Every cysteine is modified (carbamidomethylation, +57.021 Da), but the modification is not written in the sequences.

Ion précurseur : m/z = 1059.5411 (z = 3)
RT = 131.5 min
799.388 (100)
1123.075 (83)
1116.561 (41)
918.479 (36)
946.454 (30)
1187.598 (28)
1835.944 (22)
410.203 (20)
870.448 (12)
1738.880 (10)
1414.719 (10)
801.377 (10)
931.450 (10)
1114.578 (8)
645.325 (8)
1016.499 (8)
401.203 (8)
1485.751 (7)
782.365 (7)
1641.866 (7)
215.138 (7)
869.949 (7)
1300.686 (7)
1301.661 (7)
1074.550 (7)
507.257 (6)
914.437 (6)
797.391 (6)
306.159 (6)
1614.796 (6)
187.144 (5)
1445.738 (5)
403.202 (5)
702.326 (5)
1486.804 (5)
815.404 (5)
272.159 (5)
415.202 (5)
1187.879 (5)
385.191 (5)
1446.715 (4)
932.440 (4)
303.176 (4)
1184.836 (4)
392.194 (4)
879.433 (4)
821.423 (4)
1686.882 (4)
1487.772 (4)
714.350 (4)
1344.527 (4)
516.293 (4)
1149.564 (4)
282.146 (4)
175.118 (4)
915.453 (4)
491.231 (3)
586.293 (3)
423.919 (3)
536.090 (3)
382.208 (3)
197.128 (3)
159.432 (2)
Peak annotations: y1 +R at 175.118, y2 +M at 306.159, y7 at 879.433, y8 +H at 1016.499, y13 at 1445.738, y15 +PV at 1641.866, y15++ at 821.423, y16 +P at 1738.880, y16++ at 869.949, y17 +P at 1835.944, y17++ at 918.479, y20++ +PSQ at 1074.550, y21++ +P at 1123.075, b4 at 403.202, b5 +L at 516.293, b6 +E at 645.325, y21-NH3++ at 1114.578, y27-NH3++ at 1414.719, b4-H2O at 385.191, b7-H2O at 714.350, b8-H2O at 815.404, b16-H2O at 1614.796, internal LSA at 272.159, internal PPS at 282.146, internal SALE at 401.203, internal PPSQ at 410.203, internal PPSQP at 507.257, y16++ 13C at 870.448
Leading candidate: MLSALESTVPPSQPPPVGTSAIHMSLLEMR, probability 90%
Modifications: none
Monoisotopic mass: 3175.6080 Da
Precursor mass error: -2.0 ppm
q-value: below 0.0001
Protein: Sickle tail protein homolog (KIAA1217, Q5T5P2)
Protein positions: 621-650

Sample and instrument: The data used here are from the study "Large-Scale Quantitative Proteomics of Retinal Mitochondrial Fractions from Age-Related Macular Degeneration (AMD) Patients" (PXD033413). The origin of the sample is Homo sapiens. Experimental condition: material: retinal pigment epithelium, organelle-enriched fraction; clinical group: no AMD (Minnesota Grading System stage 1). The enzyme used for digestion was trypsin. These spectra were measured on Orbitrap Fusion Lumos.